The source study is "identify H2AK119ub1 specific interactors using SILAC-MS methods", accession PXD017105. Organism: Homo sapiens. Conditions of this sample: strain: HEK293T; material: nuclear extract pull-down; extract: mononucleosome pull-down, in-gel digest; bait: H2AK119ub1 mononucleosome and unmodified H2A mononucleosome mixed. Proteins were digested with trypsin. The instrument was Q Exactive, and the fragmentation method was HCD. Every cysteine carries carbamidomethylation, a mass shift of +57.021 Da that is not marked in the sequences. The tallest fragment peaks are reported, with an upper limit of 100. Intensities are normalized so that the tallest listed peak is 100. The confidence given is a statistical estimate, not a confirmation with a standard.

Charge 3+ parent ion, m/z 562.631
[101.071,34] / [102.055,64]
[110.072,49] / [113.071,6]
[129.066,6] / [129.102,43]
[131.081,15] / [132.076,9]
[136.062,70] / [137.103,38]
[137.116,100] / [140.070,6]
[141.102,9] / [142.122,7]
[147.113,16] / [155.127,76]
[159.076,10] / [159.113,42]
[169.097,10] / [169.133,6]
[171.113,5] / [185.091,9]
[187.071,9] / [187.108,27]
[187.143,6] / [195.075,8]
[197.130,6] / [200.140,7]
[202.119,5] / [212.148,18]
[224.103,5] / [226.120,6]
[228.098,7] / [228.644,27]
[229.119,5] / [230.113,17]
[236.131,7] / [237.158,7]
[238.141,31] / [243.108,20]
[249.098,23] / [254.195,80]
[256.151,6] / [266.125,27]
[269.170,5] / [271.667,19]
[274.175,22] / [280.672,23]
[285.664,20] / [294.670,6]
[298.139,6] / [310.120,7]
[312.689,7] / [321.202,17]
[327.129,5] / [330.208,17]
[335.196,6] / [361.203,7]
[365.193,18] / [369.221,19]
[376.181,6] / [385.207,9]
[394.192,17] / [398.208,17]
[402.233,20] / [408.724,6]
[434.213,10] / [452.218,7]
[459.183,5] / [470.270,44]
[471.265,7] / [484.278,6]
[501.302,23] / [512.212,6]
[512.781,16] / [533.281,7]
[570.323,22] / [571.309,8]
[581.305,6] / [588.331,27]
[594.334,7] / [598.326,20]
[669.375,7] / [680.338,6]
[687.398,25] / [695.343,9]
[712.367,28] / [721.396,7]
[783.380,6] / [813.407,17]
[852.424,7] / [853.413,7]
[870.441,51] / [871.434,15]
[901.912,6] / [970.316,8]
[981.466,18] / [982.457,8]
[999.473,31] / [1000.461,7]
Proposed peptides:
1) K[Label:13C(6)15N(2)]HQVSVEGTNQTDVK[Label:13C(6)15N(2)]: 0.99
PTMs: a heavy SILAC label on K1 and a heavy SILAC label on K15 | Calculated monoisotopic mass: 1684.8715 Da | Protein: Mediator of DNA damage checkpoint protein 1 (MDC1, Q14676) | Measured neutral mass: 1684.871 Da | Order not fixed by the main ion series: K1-H2
Fragment ions: imm Q at 101.071; imm E at 102.055; imm H at 110.072; y1-18 at 137.116; y1 at 155.127; y2 at 254.195; b2 at 274.175; b5-18(2+) at 285.664; b5(2+) at 294.670; b6-18(2+) at 335.196; int HQV at 365.193; y3 at 369.221; b3-17 at 385.207; y7-18(2+) at 398.208; b3 at 402.233; b7(2+) at 408.724; int NQTD at 459.183; y4 at 470.270; b4-17 at 484.278; b4 at 501.302; b5-18 at 570.323; b5-17 at 571.309; y5-17 at 581.305; b5 at 588.331; y5 at 598.326; b6 at 687.398; y6-17 at 695.343; y6 at 712.367; y7 at 813.407; y8-18 at 852.424; y8-17 at 853.413; y8 at 870.441; y9-18 at 981.466; y9-17 at 982.457; y9 at 999.473